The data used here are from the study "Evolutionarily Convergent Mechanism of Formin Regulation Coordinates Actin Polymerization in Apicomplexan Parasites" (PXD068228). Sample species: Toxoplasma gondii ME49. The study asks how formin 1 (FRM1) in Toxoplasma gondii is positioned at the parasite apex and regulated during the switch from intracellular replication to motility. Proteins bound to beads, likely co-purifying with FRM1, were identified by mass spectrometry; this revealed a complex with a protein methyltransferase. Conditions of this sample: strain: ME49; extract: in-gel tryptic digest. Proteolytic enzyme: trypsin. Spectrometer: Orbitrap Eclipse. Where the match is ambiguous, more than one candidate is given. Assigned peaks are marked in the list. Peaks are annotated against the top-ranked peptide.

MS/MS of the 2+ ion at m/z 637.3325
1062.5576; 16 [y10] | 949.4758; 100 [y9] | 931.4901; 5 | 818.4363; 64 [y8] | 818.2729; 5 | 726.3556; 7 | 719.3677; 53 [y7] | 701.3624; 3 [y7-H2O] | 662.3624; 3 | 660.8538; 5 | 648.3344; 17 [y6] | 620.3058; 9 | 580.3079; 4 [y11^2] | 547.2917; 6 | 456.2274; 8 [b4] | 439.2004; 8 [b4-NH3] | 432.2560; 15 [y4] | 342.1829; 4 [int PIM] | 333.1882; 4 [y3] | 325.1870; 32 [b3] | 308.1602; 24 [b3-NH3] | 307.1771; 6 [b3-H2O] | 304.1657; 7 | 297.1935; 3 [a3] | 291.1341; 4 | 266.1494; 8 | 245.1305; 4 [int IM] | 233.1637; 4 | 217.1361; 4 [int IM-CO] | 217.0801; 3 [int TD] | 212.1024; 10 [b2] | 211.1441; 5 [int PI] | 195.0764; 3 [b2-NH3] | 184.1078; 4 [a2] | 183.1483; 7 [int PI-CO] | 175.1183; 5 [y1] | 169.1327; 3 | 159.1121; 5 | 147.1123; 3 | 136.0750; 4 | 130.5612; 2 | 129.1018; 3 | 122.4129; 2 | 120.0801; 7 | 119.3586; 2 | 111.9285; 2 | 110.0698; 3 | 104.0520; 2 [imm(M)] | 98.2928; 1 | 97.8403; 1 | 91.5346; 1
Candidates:
  NPIMVATDVASR (prob. 99%)
Calculated monoisotopic mass: 1272.6496 Da; Precursor error: +0.6 ppm; Intensity explained: 80%; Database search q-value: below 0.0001; Residues whose order the peaks leave open: T7-D8, A10-S11